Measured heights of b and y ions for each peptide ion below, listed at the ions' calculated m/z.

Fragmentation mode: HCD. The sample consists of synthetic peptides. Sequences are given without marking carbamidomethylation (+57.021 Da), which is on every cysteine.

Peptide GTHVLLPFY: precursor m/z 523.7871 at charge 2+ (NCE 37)
159.076	1	b2
182.081	99	y1
296.135	70	b3
311.190	2	b6++
329.150	32	y2
359.716	10	b7++
395.204	96	b4
426.202	17	y3
433.250	1	b8++
508.288	100	b5
539.286	1	y4
621.372	88	b6
718.425	6	b7
865.493	3	b8

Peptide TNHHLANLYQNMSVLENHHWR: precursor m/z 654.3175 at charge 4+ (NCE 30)
175.119	42	y1
216.098	17	b2
337.672	10	b6++
361.198	13	y2
394.694	100	b7++
451.236	69	b8++
490.216	13	b4
496.246	18	y7++
498.257	19	y3
589.297	65	y9++
596.797	17	b10++
603.300	14	b5
674.337	13	b6
711.838	63	y11++
749.359	16	y5
775.868	47	y12++
788.380	57	b7
857.399	48	y13++
878.402	20	y6
901.464	43	b8
913.941	12	y14++
991.486	41	y7

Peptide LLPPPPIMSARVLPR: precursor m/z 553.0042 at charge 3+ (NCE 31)
175.119	3	y1
227.175	13	b2
272.172	1	y2
324.228	1	b3
385.256	1	y3
465.271	1	y8++
484.324	1	y4
521.813	2	y9++
570.340	25	y10++
618.866	100	y11++
667.392	66	y12++
715.919	73	y13++
859.511	1	b8
1139.672	1	y10
1236.724	2	y11

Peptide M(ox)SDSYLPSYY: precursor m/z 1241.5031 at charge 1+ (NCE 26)
235.075	3	b2
345.145	11	y2
350.102	10	b3
432.177	3	y3
437.134	7	b4
529.229	100	y4
600.197	21	b5
642.313	28	y5
713.281	54	b6
810.334	3	b7
897.366	3	b8
1060.429	9	b9

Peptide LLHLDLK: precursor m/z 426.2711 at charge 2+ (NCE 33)
147.113	51	y1
227.175	15	b2
260.197	100	y2
313.187	58	y5++
364.234	37	b3
369.729	12	y6++
375.224	10	y3
488.308	35	y4
592.345	45	b5
625.367	70	y5
738.451	16	y6